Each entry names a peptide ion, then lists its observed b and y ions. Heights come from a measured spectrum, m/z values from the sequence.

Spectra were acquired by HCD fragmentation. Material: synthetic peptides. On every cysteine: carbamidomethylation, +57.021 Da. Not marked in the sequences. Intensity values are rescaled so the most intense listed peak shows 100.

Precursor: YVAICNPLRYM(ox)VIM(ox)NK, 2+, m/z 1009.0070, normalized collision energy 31
[147.113, 16] (y1)
[261.156, 43] (y2)
[263.139, 69] (b2)
[334.176, 100] (b3)
[408.191, 57] (y3)
[447.260, 12] (b4)
[521.275, 17] (y4)
[625.821, 10] (b10²⁺)
[699.339, 22] (b11²⁺)
[705.865, 8] (y11²⁺)
[748.873, 9] (b12²⁺)
[785.881, 9] (y12²⁺)
[877.941, 15] (y14²⁺)
[1087.572, 25] (b9)
[1296.680, 11] (y10)
[1397.670, 8] (b11)
[1496.739, 23] (b12)
[1570.754, 11] (y12)
[1609.823, 37] (b13)

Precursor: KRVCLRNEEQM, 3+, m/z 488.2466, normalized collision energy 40
[150.058, 48] (y1)
[278.117, 2] (y2)
[285.203, 4] (b2)
[407.247, 14] (b6²⁺)
[464.269, 22] (b7²⁺)
[528.790, 65] (b8²⁺)
[544.302, 2] (b4)
[593.311, 100] (b9²⁺)
[657.341, 21] (b10²⁺)

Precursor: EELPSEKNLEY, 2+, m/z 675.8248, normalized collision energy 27
[182.081, 29] (y1)
[259.092, 78] (b2)
[311.124, 5] (y2)
[372.177, 19] (b3)
[464.225, 1] (b8²⁺)
[490.240, 53] (y8²⁺)
[520.767, 2] (b9²⁺)
[546.782, 20] (y9²⁺)
[556.261, 4] (b5)
[585.288, 4] (b10²⁺)
[666.346, 6] (y5)
[685.304, 2] (b6)
[795.388, 5] (y6)
[813.399, 1] (b7)
[882.420, 9] (y7)
[927.442, 4] (b8)
[979.473, 100] (y8)
[1040.526, 10] (b9)
[1092.557, 10] (y9)
[1169.568, 12] (b10)

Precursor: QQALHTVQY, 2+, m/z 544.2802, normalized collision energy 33
[182.081, 100] (y1)
[257.124, 11] (b2)
[289.656, 3] (b5²⁺)
[310.140, 36] (y2)
[328.162, 9] (b3)
[340.180, 7] (b6²⁺)
[380.703, 23] (y6²⁺)
[389.714, 8] (b7²⁺)
[409.208, 3] (y3)
[441.246, 5] (b4)
[453.743, 3] (b8²⁺)
[510.256, 2] (y4)
[578.305, 9] (b5)
[647.315, 15] (y5)
[679.352, 14] (b6)
[760.399, 41] (y6)
[778.421, 25] (b7)
[831.436, 10] (y7)
[906.479, 5] (b8)

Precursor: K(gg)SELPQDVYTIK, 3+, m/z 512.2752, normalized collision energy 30
[147.113, 14] (y1)
[260.197, 9] (y2)
[330.177, 9] (b2)
[335.182, 3] (b5²⁺)
[361.245, 10] (y3)
[399.211, 3] (b6²⁺)
[456.725, 4] (b7²⁺)
[459.220, 43] (b3)
[482.261, 51] (y8²⁺)
[524.308, 31] (y4)
[572.304, 100] (b4)
[623.376, 21] (y5)
[669.357, 14] (b5)
[738.403, 64] (y6)
[797.415, 3] (b6)
[866.462, 18] (y7)
[912.442, 11] (b7)
[963.515, 19] (y8)
[1011.511, 1] (b8)

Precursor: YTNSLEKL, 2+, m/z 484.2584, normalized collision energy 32
[132.102, 69] (y1)
[260.197, 75] (y2)
[265.118, 43] (b2)
[389.239, 41] (y3)
[466.193, 6] (b4)
[502.324, 14] (y4)
[589.356, 39] (y5)
[703.398, 100] (y6)
[804.446, 75] (y7)

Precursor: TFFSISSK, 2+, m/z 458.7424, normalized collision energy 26
[234.145, 2] (y2)
[249.123, 28] (b2)
[321.177, 6] (y3)
[334.684, 2] (y6²⁺)
[396.192, 1] (b3)
[408.219, 3] (y7²⁺)
[434.261, 3] (y4)
[521.293, 17] (y5)
[668.361, 100] (y6)
[815.430, 6] (y7)

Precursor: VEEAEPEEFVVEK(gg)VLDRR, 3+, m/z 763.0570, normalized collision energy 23
[229.118, 27] (b2)
[331.220, 3] (y2)
[358.161, 10] (b3)
[429.198, 8] (b4)
[558.241, 11] (b5)
[687.896, 1] (y10²⁺)
[752.418, 1] (y11²⁺)
[816.939, 2] (y12²⁺)
[865.465, 100] (y13²⁺)
[921.462, 2] (b15²⁺)
[929.987, 27] (y14²⁺)
[965.505, 37] (y15²⁺)
[1030.026, 67] (y16²⁺)
[1094.548, 9] (y17²⁺)

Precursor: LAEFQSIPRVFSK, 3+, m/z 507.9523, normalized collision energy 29
[147.113, 5] (y1)
[185.128, 55] (b2)
[234.145, 7] (y2)
[314.171, 9] (b3)
[367.221, 8] (y6²⁺)
[381.213, 3] (y3)
[423.763, 3] (y7²⁺)
[467.279, 12] (y8²⁺)
[531.309, 21] (y9²⁺)
[604.843, 50] (y10²⁺)
[669.364, 100] (y11²⁺)
[676.330, 1] (b6)
[704.883, 83] (y12²⁺)
[733.436, 27] (y6)
[846.520, 4] (y7)
[933.552, 11] (y8)
[1061.610, 3] (y9)

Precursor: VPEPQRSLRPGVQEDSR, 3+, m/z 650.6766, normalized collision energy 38
[175.119, 10] (y1)
[197.128, 6] (b2)
[262.151, 100] (y2)
[326.171, 3] (b3)
[377.178, 3] (y3)
[444.215, 2] (y8²⁺)
[506.221, 2] (y4)
[532.304, 5] (b9²⁺)
[609.341, 1] (b11²⁺)
[622.323, 3] (y11²⁺)
[634.279, 3] (y5)
[733.348, 2] (y6)
[787.426, 6] (b14²⁺)
[790.369, 3] (y7)
[844.939, 47] (b15²⁺)
[887.422, 15] (y8)

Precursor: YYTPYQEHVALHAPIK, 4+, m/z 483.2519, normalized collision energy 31
[147.113, 30] (y1)
[260.197, 5] (y2)
[283.176, 10] (y5²⁺)
[327.134, 35] (b2)
[339.719, 5] (y6²⁺)
[357.250, 53] (y3)
[375.237, 5] (y7²⁺)
[424.771, 8] (y8²⁺)
[428.182, 8] (b3)
[428.287, 29] (y4)
[469.258, 8] (y12³⁺)
[493.301, 12] (y9²⁺)
[501.609, 100] (y13³⁺)
[525.253, 2] (b13³⁺)
[535.291, 22] (y14³⁺)
[557.822, 9] (y10²⁺)
[565.346, 20] (y5)
[621.851, 18] (y11²⁺)
[678.430, 14] (y6)
[703.383, 65] (y12²⁺)
[749.467, 39] (y7)
[751.909, 60] (y13²⁺)
[802.433, 2] (y14²⁺)
[848.535, 10] (y8)
[985.594, 6] (y9)
[1114.637, 4] (y10)

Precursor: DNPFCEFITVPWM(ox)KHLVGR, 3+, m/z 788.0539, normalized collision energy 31
[175.119, 15] (y1)
[230.077, 37] (b2)
[232.140, 15] (y2)
[291.180, 6] (y5²⁺)
[327.130, 10] (b3)
[331.209, 8] (y3)
[444.293, 9] (y4)
[474.198, 6] (b4)
[570.311, 100] (y9²⁺)
[581.352, 23] (y5)
[619.845, 12] (y10²⁺)
[670.369, 25] (y11²⁺)
[709.447, 9] (y6)
[726.911, 25] (y12²⁺)
[800.445, 26] (y13²⁺)
[856.482, 10] (y7)
[864.966, 20] (y14²⁺)
[944.982, 38] (y15²⁺)
[1018.516, 20] (y16²⁺)
[1042.562, 7] (y8)
[1067.042, 17] (y17²⁺)
[1139.614, 69] (y9)
[1238.683, 9] (y10)
[1339.730, 14] (y11)

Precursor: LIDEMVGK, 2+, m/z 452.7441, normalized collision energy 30
[147.113, 5] (y1)
[204.134, 23] (y2)
[227.175, 11] (b2)
[303.203, 17] (y3)
[342.202, 2] (b3)
[434.243, 9] (y4)
[563.286, 13] (y5)
[678.313, 100] (y6)
[791.397, 28] (y7)